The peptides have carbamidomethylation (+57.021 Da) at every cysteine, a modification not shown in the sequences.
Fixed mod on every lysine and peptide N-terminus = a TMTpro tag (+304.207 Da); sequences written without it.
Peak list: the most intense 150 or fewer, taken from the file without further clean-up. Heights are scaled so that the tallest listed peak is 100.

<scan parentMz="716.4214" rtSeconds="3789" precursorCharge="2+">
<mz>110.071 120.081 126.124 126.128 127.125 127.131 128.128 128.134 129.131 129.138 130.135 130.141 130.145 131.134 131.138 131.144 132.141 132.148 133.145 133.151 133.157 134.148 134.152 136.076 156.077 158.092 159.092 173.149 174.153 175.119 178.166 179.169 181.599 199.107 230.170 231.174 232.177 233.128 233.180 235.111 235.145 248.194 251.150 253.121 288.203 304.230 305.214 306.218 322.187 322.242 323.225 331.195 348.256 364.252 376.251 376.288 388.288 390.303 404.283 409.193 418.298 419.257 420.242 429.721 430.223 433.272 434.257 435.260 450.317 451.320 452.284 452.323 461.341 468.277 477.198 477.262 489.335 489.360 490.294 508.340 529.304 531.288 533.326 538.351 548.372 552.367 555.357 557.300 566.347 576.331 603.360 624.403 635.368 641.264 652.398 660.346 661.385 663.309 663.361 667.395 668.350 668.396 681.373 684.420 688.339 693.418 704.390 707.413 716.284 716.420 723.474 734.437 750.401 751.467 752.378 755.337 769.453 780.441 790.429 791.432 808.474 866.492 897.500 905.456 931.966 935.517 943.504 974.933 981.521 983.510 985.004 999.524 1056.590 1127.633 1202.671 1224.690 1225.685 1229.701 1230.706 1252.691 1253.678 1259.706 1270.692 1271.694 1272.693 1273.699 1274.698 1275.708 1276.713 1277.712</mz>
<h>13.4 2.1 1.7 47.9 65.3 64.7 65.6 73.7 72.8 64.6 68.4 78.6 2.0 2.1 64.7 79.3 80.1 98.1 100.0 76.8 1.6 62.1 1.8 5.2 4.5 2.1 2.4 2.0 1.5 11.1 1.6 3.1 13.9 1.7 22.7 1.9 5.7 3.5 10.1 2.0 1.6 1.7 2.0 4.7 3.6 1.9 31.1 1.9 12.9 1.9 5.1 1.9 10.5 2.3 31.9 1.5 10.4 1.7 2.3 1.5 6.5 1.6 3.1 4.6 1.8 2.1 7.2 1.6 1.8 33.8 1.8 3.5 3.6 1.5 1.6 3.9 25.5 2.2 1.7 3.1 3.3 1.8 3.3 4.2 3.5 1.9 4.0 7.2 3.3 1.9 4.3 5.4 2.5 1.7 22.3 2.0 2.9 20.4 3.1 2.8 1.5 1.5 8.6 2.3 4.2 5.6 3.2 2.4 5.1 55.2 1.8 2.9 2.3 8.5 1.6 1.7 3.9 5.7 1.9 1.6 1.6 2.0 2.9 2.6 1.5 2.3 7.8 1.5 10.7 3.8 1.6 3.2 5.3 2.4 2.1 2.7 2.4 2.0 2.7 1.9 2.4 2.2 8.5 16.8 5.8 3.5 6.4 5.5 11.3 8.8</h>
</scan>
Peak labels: y1 +K 451.320 | y2 +D 566.347 | y3 +S[Formyl] 681.373 | y4 +V 780.441 | y5 +Y 943.504 | y6 +L 1056.590 | b1 +A 376.251 | b2 +L 489.335 | b3 +Y 652.398 | b4 +V 751.467 | b5 +S[Formyl] 866.492 | b6 +D 981.521 | y3-H2O 663.361 | a1 348.256 | a2 461.341 | a3 624.403 | a4 723.474 | precursor-H2O++ 707.413 | precursor++ 716.420 | Imm-Y 136.076 | intact tag 305.214 | reporter 126.124 | reporter 126.128 | reporter 127.125 | reporter 127.131 | reporter 128.128 | reporter 128.134 | reporter 129.131 | reporter 129.138 | reporter 130.135 | reporter 130.141 | reporter 130.145 | reporter 131.134 | reporter 131.138 | reporter 131.144 | reporter 132.141 | reporter 132.148 | reporter 133.145 | reporter 133.151 | reporter 133.157 | reporter 134.148 | reporter 134.152 | intact tag isotope 306.218 | y1 isotope 452.323
Proposed sequence: ALYVS[Formyl]DK (prob. 90%)
Mods: formylation on S5; Mass error: +1.1 ppm; Protein match: Cytosolic 10-formyltetrahydrofolate dehydrogenase (Aldh1l1, Q8R0Y6); Residues: 846-852; Species: Mus musculus; Residues the ladder does not order: none

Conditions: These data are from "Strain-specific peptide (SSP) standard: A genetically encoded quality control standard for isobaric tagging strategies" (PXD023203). The material is from Mus musculus. Proteins were cut into peptides with trypsin. For these measurements the instrument was Orbitrap Eclipse and fragmentation was done by HCD.